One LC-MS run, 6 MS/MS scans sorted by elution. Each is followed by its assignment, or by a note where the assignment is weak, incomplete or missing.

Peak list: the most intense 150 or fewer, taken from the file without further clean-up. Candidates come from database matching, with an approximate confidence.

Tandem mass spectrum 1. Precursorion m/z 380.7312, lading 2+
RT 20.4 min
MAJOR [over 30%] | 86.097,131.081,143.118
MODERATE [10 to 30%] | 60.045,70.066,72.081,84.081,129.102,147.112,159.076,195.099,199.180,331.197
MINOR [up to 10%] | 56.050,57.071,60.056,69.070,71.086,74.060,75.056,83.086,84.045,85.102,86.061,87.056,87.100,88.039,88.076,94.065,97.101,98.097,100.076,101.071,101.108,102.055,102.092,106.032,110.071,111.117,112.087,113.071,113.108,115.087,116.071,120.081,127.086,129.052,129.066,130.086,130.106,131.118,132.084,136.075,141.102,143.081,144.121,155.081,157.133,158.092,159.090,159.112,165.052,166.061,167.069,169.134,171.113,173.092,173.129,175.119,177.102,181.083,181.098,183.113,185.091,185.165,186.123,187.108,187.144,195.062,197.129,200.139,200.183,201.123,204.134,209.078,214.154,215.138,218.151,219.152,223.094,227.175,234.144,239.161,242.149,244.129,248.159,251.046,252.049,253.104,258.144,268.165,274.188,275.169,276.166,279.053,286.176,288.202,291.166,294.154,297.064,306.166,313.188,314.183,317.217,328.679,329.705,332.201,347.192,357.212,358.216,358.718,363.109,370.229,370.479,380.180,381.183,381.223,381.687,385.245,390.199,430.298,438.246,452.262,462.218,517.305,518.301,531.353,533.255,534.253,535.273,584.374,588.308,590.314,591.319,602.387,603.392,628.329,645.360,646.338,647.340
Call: SAATIVAK
Reliability: 90%
Calculated monoisotopic mass: 759.4491 Da; Bond coverage: 6 of 7; Precursor neutral mass: 759.448 Da
Peaks accounted for:
60.045,a1
72.081,imm(V)
74.060,imm(T)
84.081,imm(K-17)
86.097,imm(L/I)
87.100,imm(L/I)+i
101.108,imm(K)
129.102,y1-18
130.086,y1-17
130.106,y1-18+i
131.081,a2
132.084,a2+i
147.112,y1
159.076,b2
200.139,y2-18
201.123,y2-17
218.151,y2
219.152,y2+i
244.129,internal AAT
268.165,internal ATI-18
286.176,internal ATI
317.217,y3
357.212,internal AATI
385.245,internal ATIV
430.298,y4
531.353,y5
584.374,y6-18
602.387,y6
603.392,y6+i

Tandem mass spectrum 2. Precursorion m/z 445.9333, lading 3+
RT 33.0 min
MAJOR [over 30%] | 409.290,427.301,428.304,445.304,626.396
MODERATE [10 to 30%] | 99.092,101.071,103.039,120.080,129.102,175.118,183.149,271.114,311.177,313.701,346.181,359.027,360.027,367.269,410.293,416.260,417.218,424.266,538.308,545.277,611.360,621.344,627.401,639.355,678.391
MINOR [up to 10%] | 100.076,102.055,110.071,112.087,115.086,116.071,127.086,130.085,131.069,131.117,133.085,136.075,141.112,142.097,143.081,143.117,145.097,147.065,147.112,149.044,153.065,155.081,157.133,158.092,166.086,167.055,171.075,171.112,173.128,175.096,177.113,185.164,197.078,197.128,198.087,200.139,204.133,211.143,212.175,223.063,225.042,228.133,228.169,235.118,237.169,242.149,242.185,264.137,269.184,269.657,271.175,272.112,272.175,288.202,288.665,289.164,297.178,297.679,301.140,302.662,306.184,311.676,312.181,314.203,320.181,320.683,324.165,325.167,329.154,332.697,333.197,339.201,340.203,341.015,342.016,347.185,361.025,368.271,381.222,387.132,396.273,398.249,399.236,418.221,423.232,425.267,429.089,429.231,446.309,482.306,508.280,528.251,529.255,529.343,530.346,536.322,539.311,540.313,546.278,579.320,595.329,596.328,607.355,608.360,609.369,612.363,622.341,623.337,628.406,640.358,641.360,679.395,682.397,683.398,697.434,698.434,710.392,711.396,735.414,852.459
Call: (cam)-RPLNTAPIQLR
Reliability: 65%
Could also be: another sequence or form (confidence 35%)
Precursor neutral mass: 1334.778 Da
Peaks accounted for:
101.071,imm(Q)
112.087,imm(R-17)
158.092,y1-17
175.118,y1
269.657,b4^2
271.175,y2-17
288.202,y2
313.701,y5^2
314.203,y5^2+i
320.181,b5^2
320.683,b5^2+i
339.201,internal PIQ
340.203,internal PIQ+i
396.273,a3
398.249,y3-18
399.236,y3-17
416.260,y3
424.266,b3
425.267,b3+i
529.343,y4
530.346,y4+i
538.308,b4
539.311,b4+i
540.313,b4+2i
609.369,y5-17
611.360,a5
612.363,a5+i
621.344,b5-18
626.396,y5
627.401,y5+i
628.406,y5+2i
639.355,b5
640.358,b5+i
641.360,b5+2i
682.397,a6
683.398,a6+i
697.434,y6
698.434,y6+i
710.392,b6
711.396,b6+i

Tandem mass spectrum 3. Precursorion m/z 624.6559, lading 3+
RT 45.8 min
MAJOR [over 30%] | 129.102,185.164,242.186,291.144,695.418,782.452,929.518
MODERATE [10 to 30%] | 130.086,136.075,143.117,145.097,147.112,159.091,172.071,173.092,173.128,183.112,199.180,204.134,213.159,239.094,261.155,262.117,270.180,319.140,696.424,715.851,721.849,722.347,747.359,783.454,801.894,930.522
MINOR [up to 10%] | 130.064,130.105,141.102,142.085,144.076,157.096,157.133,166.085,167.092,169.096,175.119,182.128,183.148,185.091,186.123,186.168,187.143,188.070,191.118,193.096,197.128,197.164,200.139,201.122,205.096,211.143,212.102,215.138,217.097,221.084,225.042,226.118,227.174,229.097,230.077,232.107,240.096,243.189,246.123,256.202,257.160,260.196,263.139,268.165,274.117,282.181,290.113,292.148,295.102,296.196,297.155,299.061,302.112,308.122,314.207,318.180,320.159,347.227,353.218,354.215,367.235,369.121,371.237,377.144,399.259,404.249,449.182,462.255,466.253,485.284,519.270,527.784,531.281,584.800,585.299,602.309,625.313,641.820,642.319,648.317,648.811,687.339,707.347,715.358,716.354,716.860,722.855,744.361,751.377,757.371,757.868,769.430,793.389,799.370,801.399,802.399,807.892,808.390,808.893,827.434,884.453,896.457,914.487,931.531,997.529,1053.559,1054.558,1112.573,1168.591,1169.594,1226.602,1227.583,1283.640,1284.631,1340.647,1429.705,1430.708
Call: not identified
Precursor neutral mass: 1870.946 Da

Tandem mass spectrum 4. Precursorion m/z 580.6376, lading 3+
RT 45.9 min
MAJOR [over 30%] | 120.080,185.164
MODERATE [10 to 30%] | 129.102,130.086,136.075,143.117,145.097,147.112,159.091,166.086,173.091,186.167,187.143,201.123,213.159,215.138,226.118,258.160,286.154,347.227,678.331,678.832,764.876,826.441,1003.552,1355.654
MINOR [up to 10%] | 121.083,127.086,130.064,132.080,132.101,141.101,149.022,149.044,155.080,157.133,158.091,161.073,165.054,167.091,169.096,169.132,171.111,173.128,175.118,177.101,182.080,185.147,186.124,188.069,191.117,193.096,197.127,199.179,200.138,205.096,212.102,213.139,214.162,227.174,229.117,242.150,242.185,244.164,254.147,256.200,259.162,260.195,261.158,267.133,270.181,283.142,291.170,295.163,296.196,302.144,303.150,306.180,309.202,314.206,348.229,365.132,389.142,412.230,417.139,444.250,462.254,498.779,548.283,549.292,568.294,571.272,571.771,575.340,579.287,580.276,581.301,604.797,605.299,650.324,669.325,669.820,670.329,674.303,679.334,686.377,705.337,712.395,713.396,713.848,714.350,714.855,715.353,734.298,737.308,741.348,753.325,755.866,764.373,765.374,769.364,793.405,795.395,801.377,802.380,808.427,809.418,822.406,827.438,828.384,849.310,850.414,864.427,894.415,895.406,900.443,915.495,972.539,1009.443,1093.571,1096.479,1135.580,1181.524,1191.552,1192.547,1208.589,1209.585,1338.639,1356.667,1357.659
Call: VITAFN(-nh3)DGLNHLDSLK
Reliability: 70%
Could also be: another sequence or form (confidence 30%)
Precursor neutral mass: 1738.891 Da
Peaks accounted for:
120.080,imm(F)
121.083,imm(F)+i
129.102,y1-18
130.086,y1-17
143.117,internal GL-28
145.097,internal TA-28
147.112,y1
155.080,internal TA-18
171.111,internal GL
173.091,internal TA
173.128,internal SL-28
185.164,a2
186.167,a2+i
187.143,internal IT-28
197.127,internal IT-18
201.123,internal SL
213.159,b2
214.162,b2+i
215.138,internal IT
229.117,internal LD
242.185,y2-18
260.195,y2
296.196,b3-18
314.206,b3
347.227,y3
348.229,y3+i
417.139,internal FN(-nh3)DG
444.250,y4-18
462.254,y4
498.779,y9^2
575.340,y5
604.797,y11^2
605.299,y11^2+i
669.325,y12-18^2
669.820,y12-17^2
678.331,y12^2
678.832,y12^2+i
679.334,y12^2+2i
705.337,y13-17^2
712.395,y6
713.396,y6+i
713.848,y13^2
714.350,y13^2+i
714.855,y13^2+2i
715.353,y13^2+3i
755.866,y14-17^2
764.373,y14^2
764.876,y14^2+i
765.374,y14^2+2i
801.377,b8
802.380,b8+i
808.427,y7-18
809.418,y7-17
826.441,y7
827.438,y7+i
1093.571,y10-18
1191.552,y11-17
1192.547,y11-17+i
1208.589,y11
1209.585,y11+i
1338.639,y12-17
1355.654,y12
1356.667,y12+i
1357.659,y12+2i

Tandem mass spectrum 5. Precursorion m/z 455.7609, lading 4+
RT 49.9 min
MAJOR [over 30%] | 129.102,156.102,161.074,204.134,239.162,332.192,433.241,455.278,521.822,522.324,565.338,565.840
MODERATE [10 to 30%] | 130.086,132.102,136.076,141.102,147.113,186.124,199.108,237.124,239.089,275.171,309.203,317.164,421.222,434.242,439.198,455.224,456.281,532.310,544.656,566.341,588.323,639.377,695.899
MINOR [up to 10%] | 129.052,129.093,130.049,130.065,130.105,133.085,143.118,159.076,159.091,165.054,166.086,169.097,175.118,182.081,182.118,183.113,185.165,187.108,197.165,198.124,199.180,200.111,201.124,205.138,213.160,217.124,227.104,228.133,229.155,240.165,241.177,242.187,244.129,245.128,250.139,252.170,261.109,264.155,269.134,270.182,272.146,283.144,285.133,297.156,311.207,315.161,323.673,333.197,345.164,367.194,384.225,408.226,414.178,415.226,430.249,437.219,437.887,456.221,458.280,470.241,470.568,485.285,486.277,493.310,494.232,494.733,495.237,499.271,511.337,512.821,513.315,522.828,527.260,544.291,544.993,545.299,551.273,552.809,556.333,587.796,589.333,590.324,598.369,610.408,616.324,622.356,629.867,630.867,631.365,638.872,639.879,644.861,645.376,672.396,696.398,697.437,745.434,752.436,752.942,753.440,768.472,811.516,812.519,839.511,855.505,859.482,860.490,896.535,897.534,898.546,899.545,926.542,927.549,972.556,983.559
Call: (cam)-MKLNFSGLRALVTGAGK
Reliability: 85%
Could also be: another sequence or form (confidence 15%)
Calculated monoisotopic mass: 1819.0138 Da; Bond coverage: 14 of 16; Precursor neutral mass: 1819.014 Da
Peaks accounted for:
129.102,y1-18
130.086,y1-17
147.113,y1
159.076,internal TG
161.074,a1
183.113,internal VT-18
185.165,internal LV-28
186.124,y2-18
187.108,y2-17
201.124,internal VT
204.134,y2
205.138,y2+i
213.160,internal LV
217.124,y5^2
228.133,internal LN
242.187,internal KL
275.171,y3
317.164,b2
332.192,y4
333.197,y4+i
415.226,y5-18
430.249,b3
433.241,y5
434.242,y5+i
493.310,y10^2
512.821,y11-18^2
521.822,y11^2
522.324,y11^2+i
522.828,y11^2+2i
527.260,b4-17
532.310,y6
544.291,b4
544.656,y16^3
544.993,y16^3+i
545.299,b4+i
556.333,y12-18^2
565.338,y12^2
565.840,y12^2+i
566.341,y12^2+2i
588.323,b10^2
629.867,y13-18^2
638.872,y13^2
639.377,y13^2+i
639.879,y13^2+2i
644.861,b11^2
695.899,y14^2
696.398,y14^2+i
752.436,y15^2
752.942,y15^2+i
753.440,y15^2+2i
855.505,y9-17

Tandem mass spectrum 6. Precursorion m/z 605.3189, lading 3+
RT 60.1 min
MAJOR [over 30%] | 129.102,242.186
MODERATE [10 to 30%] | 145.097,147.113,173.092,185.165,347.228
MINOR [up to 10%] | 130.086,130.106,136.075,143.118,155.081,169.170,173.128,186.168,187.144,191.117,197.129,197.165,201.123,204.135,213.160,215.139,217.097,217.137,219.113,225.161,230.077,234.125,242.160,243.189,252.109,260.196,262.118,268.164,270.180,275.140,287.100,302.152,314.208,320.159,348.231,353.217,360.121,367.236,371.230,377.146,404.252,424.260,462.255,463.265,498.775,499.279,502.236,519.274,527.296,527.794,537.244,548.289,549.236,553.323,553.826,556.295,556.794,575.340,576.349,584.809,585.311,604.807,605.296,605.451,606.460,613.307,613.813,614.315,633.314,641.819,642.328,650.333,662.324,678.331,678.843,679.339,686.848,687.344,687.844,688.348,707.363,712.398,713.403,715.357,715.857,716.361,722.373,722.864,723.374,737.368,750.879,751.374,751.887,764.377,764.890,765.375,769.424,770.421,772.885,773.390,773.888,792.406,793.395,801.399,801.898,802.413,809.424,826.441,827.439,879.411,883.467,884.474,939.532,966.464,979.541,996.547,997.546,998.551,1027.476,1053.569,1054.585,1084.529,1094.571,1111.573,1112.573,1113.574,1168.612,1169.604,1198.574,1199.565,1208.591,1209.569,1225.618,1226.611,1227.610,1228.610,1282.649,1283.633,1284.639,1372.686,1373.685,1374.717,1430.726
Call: (cam)-VITAFNDGLNHLDSLK
Reliability: 75%
Could also be: another sequence or form (confidence 25%)
Precursor neutral mass: 1812.935 Da
Peaks accounted for:
129.102,a1
130.086,y1-17
130.106,a1+i
145.097,internal TA-28
147.113,y1
155.081,internal TA-18
173.092,internal TA
173.128,internal SL-28
187.144,internal IT-28
191.117,internal AF-28
197.129,internal IT-18
201.123,internal SL
215.139,internal IT
219.113,internal AF
230.077,internal ND
234.125,internal FN-28
242.186,a2
243.189,a2+i
252.109,internal NH
260.196,y2
262.118,internal FN
270.180,b2
287.100,internal NDG
302.152,internal TAF-18
320.159,internal TAF
347.228,y3
348.231,y3+i
353.217,b3-18
371.230,b3
377.146,internal FND
424.260,b4-18
462.255,y4
498.775,y9^2
499.279,y9^2+i
556.295,y10^2
556.794,y10^2+i
575.340,y5
613.307,y11^2
613.813,y11^2+i
614.315,y11^2+2i
678.331,y12-17^2
686.848,y12^2
712.398,y6
713.403,y6+i
722.373,y13^2
764.377,y14-17^2
772.885,y14^2
773.390,y14^2+i
773.888,y14^2+2i
809.424,y7-17
826.441,y7
827.439,y7+i
939.532,y8
996.547,y9
997.546,y9+i
998.551,y9+2i
1084.529,b10-18
1111.573,y10
1112.573,y10+i
1113.574,y10+2i
1208.591,y11-17
1225.618,y11
1226.611,y11+i
1227.610,y11+2i
1228.610,y11+3i
1372.686,y12
1373.685,y12+i

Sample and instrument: Conditions of this sample: material: lung. For digestion, trypsin was used. The peptide ions were fragmented by HCD.